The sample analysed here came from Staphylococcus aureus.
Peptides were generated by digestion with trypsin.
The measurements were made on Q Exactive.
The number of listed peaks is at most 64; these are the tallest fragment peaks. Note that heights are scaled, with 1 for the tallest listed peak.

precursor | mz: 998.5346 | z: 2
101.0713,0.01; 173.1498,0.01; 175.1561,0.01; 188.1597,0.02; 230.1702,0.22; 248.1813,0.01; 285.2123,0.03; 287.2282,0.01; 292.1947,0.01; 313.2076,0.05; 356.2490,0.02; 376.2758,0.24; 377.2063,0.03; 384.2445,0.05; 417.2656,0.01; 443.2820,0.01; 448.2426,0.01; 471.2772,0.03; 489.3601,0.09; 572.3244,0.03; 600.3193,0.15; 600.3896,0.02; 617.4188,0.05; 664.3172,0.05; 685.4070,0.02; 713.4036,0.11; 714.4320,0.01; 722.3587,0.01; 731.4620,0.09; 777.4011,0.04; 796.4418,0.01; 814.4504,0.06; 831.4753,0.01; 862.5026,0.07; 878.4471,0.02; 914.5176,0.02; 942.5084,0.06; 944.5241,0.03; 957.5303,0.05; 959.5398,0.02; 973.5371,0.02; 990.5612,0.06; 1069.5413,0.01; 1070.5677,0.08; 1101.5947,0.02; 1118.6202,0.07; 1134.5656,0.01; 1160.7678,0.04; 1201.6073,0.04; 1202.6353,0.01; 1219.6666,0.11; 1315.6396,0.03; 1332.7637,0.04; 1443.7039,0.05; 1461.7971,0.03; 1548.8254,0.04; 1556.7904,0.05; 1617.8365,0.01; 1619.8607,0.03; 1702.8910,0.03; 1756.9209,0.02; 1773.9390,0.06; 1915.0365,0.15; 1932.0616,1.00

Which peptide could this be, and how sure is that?
[TMT6plex]-M[Oxidation]ASEITQQMNQIK[TMT6plex]
Match probability: 0.99

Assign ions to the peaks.
m/z 376.2758: y1
m/z 230.1702: cleaved tag
m/z 600.3193: b4-CH4SO
m/z 1219.6666: y8
m/z 713.4036: b5-CH4SO
m/z 489.3601: y2
m/z 731.4620: y4
m/z 1070.5677: b8-CH4SO
m/z 862.5026: y5
m/z 1118.6202: y7
m/z 814.4504: b6-CH4SO
m/z 942.5084: b7-CH4SO
m/z 990.5612: y6
m/z 1556.7904: b12-CH4SO
m/z 617.4188: y3
m/z 1443.7039: b11-CH4SO
m/z 664.3172: b4
m/z 384.2445: b2-CH4SO
m/z 1201.6073: b9-CH4SO
m/z 1548.8254: y11
m/z 777.4011: b5
m/z 1619.8607: y12
m/z 471.2772: b3-CH4SO
m/z 377.2063: b1
m/z 1461.7971: y10
m/z 1101.5947: y7-NH3
m/z 973.5371: y6-NH3
m/z 878.4471: b6
m/z 600.3896: y3-NH3
m/z 1134.5656: b8
m/z 448.2426: b2
m/z 714.4320: y4-NH3
m/z 1202.6353: y8-NH3
m/z 101.0713: imm(Q)